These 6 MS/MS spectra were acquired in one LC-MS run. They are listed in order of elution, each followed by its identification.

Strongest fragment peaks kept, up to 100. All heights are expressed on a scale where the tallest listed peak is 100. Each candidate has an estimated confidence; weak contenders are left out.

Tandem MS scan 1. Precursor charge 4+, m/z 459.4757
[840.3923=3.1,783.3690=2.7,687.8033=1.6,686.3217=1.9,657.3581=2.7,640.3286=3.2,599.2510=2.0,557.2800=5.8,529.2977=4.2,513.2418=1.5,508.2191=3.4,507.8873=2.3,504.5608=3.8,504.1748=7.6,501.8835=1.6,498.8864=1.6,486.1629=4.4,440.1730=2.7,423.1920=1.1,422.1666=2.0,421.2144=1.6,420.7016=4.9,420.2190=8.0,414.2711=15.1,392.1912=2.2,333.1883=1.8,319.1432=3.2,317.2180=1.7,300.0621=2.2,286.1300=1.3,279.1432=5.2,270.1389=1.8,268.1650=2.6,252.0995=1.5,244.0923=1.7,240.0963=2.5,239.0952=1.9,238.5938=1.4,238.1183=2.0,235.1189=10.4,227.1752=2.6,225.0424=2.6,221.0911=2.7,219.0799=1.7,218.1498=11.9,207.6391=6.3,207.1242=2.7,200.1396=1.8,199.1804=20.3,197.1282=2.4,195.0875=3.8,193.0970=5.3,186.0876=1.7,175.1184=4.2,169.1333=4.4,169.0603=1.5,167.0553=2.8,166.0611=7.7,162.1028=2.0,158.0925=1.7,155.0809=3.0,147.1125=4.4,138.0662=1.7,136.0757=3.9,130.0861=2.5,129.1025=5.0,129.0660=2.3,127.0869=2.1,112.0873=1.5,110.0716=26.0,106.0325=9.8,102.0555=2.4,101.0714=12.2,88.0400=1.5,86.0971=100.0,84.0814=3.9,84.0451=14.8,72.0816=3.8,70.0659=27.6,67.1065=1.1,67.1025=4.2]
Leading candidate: LLPHGYEGQGPEHSSAR (prob. 0.99)
Peak annotations:
| m/z | ion |
|---|---|
| 175.12 | y1 |
| 333.19 | y3 |
| 420.22 | y4 |
| 557.28 | y5 |
| 279.14 | y5++ |
| 686.32 | y6 |
| 783.37 | y7 |
| 392.19 | y7++ |
| 840.39 | y8 |
| 420.70 | y8++ |
| 513.24 | y10++ |
| 687.80 | y13++ |
| 504.56 | y14+++ |
| 227.18 | b2 |
| 158.09 | y1-NH3 |
| 270.14 | y5-H2O++ |
| 199.18 | a2 |
| 127.09 | internal-GP-CO |
| 155.08 | internal-GP |
| 186.09 | internal-GQ |
| 193.10 | internal-GY-CO |
| 195.09 | internal-HG |
| 207.12 | internal-PH-CO |
| 221.09 | internal-GY |
| 235.12 | internal-PH |
| 70.07 | imm(P) |
| 84.05 | imm(E-H2O) |
| 86.10 | imm(L/I) |
| 101.07 | imm(Q) |
| 102.06 | imm(E) |
| 110.07 | imm(H) |
| 112.09 | imm(R-NH3) |
| 136.08 | imm(Y) |

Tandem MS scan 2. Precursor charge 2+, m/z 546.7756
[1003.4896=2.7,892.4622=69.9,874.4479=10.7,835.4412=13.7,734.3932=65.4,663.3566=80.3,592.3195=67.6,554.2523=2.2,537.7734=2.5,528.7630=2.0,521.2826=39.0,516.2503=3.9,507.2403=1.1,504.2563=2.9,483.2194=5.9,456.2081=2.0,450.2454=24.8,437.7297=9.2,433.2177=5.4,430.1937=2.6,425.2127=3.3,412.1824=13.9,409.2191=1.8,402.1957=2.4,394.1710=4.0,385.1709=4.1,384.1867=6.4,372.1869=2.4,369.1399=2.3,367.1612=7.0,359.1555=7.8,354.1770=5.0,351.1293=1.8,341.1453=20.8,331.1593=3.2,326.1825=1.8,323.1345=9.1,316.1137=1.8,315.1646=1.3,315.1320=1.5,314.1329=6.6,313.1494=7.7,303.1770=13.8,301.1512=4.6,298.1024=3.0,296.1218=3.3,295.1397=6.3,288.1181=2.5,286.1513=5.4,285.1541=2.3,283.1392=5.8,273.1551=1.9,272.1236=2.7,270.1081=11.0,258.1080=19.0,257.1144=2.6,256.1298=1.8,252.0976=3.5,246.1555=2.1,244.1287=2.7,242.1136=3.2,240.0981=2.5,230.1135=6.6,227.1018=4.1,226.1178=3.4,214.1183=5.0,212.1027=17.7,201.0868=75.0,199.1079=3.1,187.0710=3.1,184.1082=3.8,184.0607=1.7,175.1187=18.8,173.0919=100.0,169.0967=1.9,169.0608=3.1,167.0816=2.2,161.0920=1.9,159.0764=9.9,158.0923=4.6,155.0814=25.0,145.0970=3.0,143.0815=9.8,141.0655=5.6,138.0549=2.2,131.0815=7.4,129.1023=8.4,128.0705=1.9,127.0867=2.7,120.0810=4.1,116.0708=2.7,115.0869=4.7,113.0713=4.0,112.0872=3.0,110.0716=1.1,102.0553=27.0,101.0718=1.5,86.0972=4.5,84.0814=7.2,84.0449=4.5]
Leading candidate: AEGTAAAAFGAR (prob. 0.99)
Peak annotations:
| m/z | ion |
|---|---|
| 175.12 | y1 |
| 246.16 | y2 |
| 303.18 | y3 |
| 450.25 | y4 |
| 521.28 | y5 |
| 592.32 | y6 |
| 663.36 | y7 |
| 734.39 | y8 |
| 835.44 | y9 |
| 892.46 | y10 |
| 201.09 | b2 |
| 258.11 | b3 |
| 359.16 | b4 |
| 430.19 | b5 |
| 158.09 | y1-NH3 |
| 286.15 | y3-NH3 |
| 433.22 | y4-NH3 |
| 504.26 | y5-NH3 |
| 409.22 | y9-H2O++ |
| 874.45 | y10-H2O |
| 437.73 | y10-H2O++ |
| 1003.49 | y11-H2O |
| 240.10 | b3-H2O |
| 341.15 | b4-H2O |
| 412.18 | b5-H2O |
| 483.22 | b6-H2O |
| 554.25 | b7-H2O |
| 173.09 | a2 |
| 230.11 | a3 |
| 331.16 | a4 |
| 402.20 | a5 |
| 537.77 | prec-H2O++ |
| 115.09 | internal-AA-CO |
| 131.08 | internal-GT-CO |
| 141.07 | internal-GT-H2O |
| 143.08 | internal-AA |
| 159.08 | internal-GT |
| 169.06 | internal-EG-H2O |
| 187.07 | internal-EG |
| 214.12 | internal-AAA |
| 226.12 | internal-TAA-H2O |
| 244.13 | internal-TAA |
| 270.11 | internal-EGT-H2O |
| 285.15 | internal-AAAA |
| 288.12 | internal-EGT |
| 301.15 | internal-GTAA |
| 315.16 | internal-TAAA |
| 84.04 | imm(E-H2O) |
| 102.06 | imm(E) |
| 112.09 | imm(R-NH3) |
| 120.08 | imm(F) |

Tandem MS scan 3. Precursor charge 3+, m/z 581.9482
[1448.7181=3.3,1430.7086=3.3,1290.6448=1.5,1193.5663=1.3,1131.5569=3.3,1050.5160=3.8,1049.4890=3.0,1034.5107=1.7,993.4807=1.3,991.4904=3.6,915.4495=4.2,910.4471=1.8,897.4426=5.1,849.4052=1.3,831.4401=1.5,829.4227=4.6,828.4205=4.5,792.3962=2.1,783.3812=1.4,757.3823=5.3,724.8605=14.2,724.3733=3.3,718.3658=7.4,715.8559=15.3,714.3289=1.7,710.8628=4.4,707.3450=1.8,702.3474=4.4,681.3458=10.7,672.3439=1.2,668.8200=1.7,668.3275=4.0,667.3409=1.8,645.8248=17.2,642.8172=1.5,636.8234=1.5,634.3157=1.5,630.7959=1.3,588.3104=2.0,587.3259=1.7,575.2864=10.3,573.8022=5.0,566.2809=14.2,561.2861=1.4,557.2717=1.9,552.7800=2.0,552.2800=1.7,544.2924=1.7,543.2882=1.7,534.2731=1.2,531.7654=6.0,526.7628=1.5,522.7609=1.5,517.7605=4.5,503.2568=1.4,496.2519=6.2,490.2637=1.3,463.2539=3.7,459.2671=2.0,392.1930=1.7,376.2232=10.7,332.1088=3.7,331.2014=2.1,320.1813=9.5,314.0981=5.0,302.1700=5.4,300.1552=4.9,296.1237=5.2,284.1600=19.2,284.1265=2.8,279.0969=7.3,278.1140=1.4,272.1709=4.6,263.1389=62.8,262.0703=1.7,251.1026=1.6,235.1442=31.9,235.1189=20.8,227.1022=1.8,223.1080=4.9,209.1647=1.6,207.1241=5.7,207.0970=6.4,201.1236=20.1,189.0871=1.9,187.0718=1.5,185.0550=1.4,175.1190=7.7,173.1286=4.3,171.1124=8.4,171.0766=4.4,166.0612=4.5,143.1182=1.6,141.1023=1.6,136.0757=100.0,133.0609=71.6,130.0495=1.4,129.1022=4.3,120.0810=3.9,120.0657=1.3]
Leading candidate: LGEPHSIDRLGDASYN (prob. 0.99)
Peak annotations:
| m/z | ion |
|---|---|
| 133.06 | y1 |
| 296.12 | y2 |
| 171.11 | b2 |
| 300.16 | b3 |
| 534.27 | b5 |
| 849.41 | b8 |
| 503.26 | b9++ |
| 588.31 | b11++ |
| 1290.64 | b12 |
| 645.82 | b12++ |
| 681.35 | b13++ |
| 1448.72 | b14 |
| 724.86 | b14++ |
| 278.11 | y2-H2O |
| 279.10 | y2-NH3 |
| 714.33 | y13-NH3++ |
| 636.82 | b12-H2O++ |
| 672.34 | b13-H2O++ |
| 1430.71 | b14-H2O |
| 715.86 | b14-H2O++ |
| 143.12 | a2 |
| 173.13 | internal-SI-CO |
| 187.07 | internal-GE |
| 201.12 | internal-SI |
| 207.12 | internal-PH-CO |
| 223.11 | internal-SY-CO |
| 227.10 | internal-EP |
| 235.12 | internal-PH |
| 251.10 | internal-SY |
| 284.13 | internal-GEP |
| 136.08 | imm(Y) |

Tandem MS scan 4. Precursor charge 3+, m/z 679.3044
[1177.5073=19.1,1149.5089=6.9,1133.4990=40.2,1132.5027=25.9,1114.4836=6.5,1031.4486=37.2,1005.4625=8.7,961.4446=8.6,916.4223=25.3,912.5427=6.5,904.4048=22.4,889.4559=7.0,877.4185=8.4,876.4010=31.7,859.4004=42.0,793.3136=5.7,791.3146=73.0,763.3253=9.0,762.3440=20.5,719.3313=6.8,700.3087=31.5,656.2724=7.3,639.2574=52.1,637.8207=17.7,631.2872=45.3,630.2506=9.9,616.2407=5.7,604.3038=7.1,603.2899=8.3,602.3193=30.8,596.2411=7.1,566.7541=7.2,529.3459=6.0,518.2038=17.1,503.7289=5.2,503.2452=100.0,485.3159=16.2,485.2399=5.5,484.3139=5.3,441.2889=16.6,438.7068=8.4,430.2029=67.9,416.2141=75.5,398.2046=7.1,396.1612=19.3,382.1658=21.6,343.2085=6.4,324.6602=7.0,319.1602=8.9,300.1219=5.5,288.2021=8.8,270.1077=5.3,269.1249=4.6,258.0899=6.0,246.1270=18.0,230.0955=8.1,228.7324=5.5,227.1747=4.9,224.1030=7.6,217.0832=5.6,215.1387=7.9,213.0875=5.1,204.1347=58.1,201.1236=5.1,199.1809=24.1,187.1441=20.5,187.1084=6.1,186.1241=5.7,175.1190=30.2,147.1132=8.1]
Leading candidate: MDRDIC(cam)ITN(deam)GPC(cam)VSPDGK (prob. 0.99)
Peak annotations:
| m/z | ion |
|---|---|
| 147.11 | y1 |
| 204.13 | y2 |
| 319.16 | y3 |
| 416.21 | y4 |
| 503.25 | y5 |
| 602.32 | y6 |
| 762.34 | y7 |
| 859.40 | y8 |
| 430.20 | y8++ |
| 916.42 | y9 |
| 1031.45 | y10 |
| 1132.50 | y11 |
| 566.75 | y11++ |
| 518.20 | b4 |
| 631.29 | b5 |
| 791.31 | b6 |
| 396.16 | b6++ |
| 904.40 | b7 |
| 1005.46 | b8 |
| 1177.51 | b10 |
| 186.12 | y2-H2O |
| 187.11 | y2-NH3 |
| 398.20 | y4-H2O |
| 485.24 | y5-H2O |
| 1114.48 | y11-H2O |
| 603.29 | a5 |
| 763.33 | a6 |
| 1149.51 | a10 |
| 187.14 | internal-IT-CO |
| 213.09 | internal-PD |
| 215.14 | internal-IT |
| 217.08 | internal-TN(deam) |
| 230.10 | internal-PC(cam)-CO |
| 258.09 | internal-PC(cam) |
| 270.11 | internal-N(deam)GP |
| 300.12 | internal-SPD |
| 656.27 | internal-PC(cam)VSPD |

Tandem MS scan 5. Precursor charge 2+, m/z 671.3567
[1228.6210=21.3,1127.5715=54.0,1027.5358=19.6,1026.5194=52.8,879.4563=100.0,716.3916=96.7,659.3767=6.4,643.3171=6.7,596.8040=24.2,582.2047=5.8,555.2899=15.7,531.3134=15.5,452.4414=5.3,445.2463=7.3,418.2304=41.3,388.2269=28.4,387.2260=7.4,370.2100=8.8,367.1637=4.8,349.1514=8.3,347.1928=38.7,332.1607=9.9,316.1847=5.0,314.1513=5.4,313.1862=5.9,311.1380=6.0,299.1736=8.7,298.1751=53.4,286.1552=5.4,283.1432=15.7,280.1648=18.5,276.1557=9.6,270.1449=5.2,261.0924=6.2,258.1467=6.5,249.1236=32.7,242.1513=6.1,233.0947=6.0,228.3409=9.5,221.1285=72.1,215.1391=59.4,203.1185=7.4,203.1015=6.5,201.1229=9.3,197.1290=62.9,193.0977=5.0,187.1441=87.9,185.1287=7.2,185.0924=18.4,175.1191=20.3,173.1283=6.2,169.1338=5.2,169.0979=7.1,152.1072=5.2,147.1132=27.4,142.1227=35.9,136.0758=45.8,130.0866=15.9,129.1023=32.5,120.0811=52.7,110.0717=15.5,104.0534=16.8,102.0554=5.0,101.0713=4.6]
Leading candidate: ITTFYGQLAAEK (prob. 0.99)
Peak annotations:
| m/z | ion |
|---|---|
| 147.11 | y1 |
| 276.16 | y2 |
| 347.19 | y3 |
| 418.23 | y4 |
| 531.31 | y5 |
| 659.38 | y6 |
| 716.39 | y7 |
| 879.46 | y8 |
| 1026.52 | y9 |
| 1127.57 | y10 |
| 1228.62 | y11 |
| 215.14 | b2 |
| 316.18 | b3 |
| 129.10 | y1-H2O |
| 130.09 | y1-NH3 |
| 258.15 | y2-H2O |
| 555.29 | y10-H2O++ |
| 197.13 | b2-H2O |
| 298.18 | b3-H2O |
| 445.25 | b4-H2O |
| 187.14 | a2 |
| 185.09 | internal-TT-H2O |
| 185.13 | internal-LA |
| 203.10 | internal-TT |
| 221.13 | internal-TF-CO |
| 242.15 | internal-QL |
| 249.12 | internal-TF |
| 283.14 | internal-FY-CO |
| 299.17 | internal-GQL |
| 311.14 | internal-FY |
| 313.19 | internal-QLA |
| 349.15 | internal-YGQ |
| 370.21 | internal-GQLA |
| 101.07 | imm(Q) |
| 102.06 | imm(E) |
| 120.08 | imm(F) |
| 136.08 | imm(Y) |

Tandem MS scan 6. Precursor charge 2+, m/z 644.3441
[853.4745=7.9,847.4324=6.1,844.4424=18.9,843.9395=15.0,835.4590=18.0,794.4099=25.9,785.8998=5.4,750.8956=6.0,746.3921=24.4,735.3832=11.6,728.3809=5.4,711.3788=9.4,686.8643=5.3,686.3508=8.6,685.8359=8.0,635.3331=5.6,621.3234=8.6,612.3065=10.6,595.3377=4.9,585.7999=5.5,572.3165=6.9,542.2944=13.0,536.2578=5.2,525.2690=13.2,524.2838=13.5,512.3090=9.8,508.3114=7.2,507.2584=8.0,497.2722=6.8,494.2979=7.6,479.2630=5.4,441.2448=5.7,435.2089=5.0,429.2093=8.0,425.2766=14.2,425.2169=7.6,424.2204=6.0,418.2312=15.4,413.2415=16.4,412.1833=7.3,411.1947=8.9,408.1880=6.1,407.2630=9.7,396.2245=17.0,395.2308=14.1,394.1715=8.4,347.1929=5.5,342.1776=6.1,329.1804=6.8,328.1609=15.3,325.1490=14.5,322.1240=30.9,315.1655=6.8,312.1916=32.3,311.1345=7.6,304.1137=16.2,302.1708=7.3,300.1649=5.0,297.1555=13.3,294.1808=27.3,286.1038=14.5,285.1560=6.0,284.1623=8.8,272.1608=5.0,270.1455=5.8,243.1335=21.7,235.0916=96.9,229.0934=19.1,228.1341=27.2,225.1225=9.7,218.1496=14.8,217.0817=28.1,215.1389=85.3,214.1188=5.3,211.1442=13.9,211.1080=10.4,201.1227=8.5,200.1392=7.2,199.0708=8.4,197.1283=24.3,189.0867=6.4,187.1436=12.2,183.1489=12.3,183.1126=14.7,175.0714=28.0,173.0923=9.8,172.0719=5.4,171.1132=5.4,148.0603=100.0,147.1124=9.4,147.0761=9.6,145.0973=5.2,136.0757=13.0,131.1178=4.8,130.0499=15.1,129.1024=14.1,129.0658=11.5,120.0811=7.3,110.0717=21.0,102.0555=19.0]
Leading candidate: LNGGVTPLTLSSE (prob. 0.99)
Peak annotations:
| m/z | ion |
|---|---|
| 148.06 | y1 |
| 235.09 | y2 |
| 322.12 | y3 |
| 435.21 | y4 |
| 536.26 | y5 |
| 746.39 | y7 |
| 847.43 | y8 |
| 228.13 | b2 |
| 285.16 | b3 |
| 342.18 | b4 |
| 441.24 | b5 |
| 542.29 | b6 |
| 853.47 | b9 |
| 130.05 | y1-H2O |
| 217.08 | y2-H2O |
| 304.11 | y3-H2O |
| 728.38 | y7-H2O |
| 211.11 | b2-NH3 |
| 325.15 | b4-NH3 |
| 424.22 | b5-NH3 |
| 524.28 | b6-H2O |
| 525.27 | b6-NH3 |
| 835.46 | b9-H2O |
| 200.14 | a2 |
| 635.33 | prec-H2O++ |
| 214.12 | internal-GGV |
| 229.09 | internal-NGG |
| 284.16 | internal-TLS-H2O |
| 294.18 | internal-TPL-H2O |
| 302.17 | internal-TLS |
| 312.19 | internal-TPL |
| 315.17 | internal-GGVT |
| 328.16 | internal-NGGV |
| 413.24 | internal-TPLT |
| 425.28 | internal-PLTL |
| 512.31 | internal-PLTLS |
| 102.06 | imm(E) |

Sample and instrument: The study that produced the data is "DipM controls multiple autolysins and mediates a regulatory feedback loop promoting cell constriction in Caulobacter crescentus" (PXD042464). Biological source: Caulobacter vibrioides. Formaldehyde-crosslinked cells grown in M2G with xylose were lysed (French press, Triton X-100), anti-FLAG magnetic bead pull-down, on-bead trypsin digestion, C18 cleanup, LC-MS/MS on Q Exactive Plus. Sample conditions: strain: NA1000 derivative; material: cells; extract: anti-FLAG co-immunoprecipitation after formaldehyde crosslinking. Proteolytic enzyme: trypsin. Note that the data were acquired on Q Exactive Plus with HCD fragmentation.